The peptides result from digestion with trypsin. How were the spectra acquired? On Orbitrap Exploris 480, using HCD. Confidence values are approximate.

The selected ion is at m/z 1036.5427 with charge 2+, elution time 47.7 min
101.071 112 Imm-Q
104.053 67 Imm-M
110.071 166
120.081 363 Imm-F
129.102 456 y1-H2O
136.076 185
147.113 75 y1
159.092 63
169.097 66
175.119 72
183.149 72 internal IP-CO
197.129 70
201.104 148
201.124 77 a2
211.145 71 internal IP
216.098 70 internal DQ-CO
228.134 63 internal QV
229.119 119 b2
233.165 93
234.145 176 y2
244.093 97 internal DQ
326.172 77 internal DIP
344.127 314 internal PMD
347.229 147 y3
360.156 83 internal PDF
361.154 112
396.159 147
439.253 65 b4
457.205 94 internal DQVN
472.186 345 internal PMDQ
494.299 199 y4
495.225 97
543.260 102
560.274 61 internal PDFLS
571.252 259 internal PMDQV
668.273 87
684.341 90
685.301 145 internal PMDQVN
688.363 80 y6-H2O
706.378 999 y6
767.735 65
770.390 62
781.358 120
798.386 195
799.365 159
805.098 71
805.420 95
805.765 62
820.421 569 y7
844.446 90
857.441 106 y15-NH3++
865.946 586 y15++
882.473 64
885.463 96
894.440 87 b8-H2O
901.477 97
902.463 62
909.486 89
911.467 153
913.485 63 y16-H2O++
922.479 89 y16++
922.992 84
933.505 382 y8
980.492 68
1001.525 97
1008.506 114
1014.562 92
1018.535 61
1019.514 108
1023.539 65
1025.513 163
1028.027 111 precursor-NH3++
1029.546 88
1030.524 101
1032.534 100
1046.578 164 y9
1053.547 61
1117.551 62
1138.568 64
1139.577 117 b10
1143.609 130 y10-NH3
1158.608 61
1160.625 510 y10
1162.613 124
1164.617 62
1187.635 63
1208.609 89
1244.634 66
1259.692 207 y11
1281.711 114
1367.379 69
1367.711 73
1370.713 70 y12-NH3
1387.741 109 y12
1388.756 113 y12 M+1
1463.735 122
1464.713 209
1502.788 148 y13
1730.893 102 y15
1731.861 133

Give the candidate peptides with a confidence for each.
LDIPMDQVNLLNPDFLSK [firm, 99%]

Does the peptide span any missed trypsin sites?
There are none.

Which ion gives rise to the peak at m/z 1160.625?
The peak at m/z 1160.625 is the ion y10, which here means the last 10 residues (NLLNPDFLSK), charge 1+.